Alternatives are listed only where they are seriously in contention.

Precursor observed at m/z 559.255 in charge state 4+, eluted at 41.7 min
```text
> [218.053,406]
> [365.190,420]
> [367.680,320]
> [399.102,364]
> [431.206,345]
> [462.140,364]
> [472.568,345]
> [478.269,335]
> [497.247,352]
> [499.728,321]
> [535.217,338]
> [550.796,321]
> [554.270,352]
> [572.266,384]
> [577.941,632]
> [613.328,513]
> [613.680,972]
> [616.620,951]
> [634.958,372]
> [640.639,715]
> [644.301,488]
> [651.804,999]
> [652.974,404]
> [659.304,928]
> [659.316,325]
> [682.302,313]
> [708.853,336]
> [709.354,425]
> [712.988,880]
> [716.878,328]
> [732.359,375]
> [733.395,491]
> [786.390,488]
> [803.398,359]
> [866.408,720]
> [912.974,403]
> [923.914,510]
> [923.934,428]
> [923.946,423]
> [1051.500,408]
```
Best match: VC[Carbamidomethyl]GADC[Carbamidomethyl]GVIHNTFAYHWAR [90%]
Modified residues: carbamidomethylation on C2 and carbamidomethylation on C6
Elemental formula: C98H140N30O27S2
Cleavages seen: 8 of 18
Stretches of unproven order: V1-A4, G7-V8, H10-N11, T12-F13, Y15-R19
Peak labels:
```text
> [218.053,406] "none"
> [365.190,420] "int. IHN"
> [367.680,320] "none"
> [399.102,364] "none"
> [431.206,345] "none"
> [462.140,364] "none"
> [472.568,345] "y(11)+++"
> [478.269,335] "none"
> [497.247,352] "none"
> [499.728,321] "none"
> [535.217,338] "none"
> [550.796,321] "none"
> [554.270,352] "none"
> [572.266,384] "none"
> [577.941,632] "y(14)+++"
> [613.328,513] "none"
> [613.680,972] "none"
> [616.620,951] "none"
> [634.958,372] "none"
> [640.639,715] "none"
> [644.301,488] "none"
> [651.804,999] "y(10)++"
> [652.974,404] "none"
> [659.304,928] "none"
> [659.316,325] "none"
> [682.302,313] "none"
> [708.853,336] "none"
> [709.354,425] "none"
> [712.988,880] "none"
> [716.878,328] "none"
> [732.359,375] "y(5)"
> [733.395,491] "none"
> [786.390,488] "y(13)++"
> [803.398,359] "y(6)"
> [866.408,720] "y(14)++"
> [912.974,403] "none"
> [923.914,510] "none"
> [923.934,428] "y(15)++"
> [923.946,423] "none"
> [1051.500,408] "y(8)"
```

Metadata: The sample was sourced from Candidatus Lokiarchaeum ossiferum. The sample: material: formaldehyde-crosslinked cell lysate; treatment: anti-Lokiactin antibody pull-down; extract: immunoprecipitation, on-bead digest. Proteins were digested with trypsin. Acquired on timsTOF HT.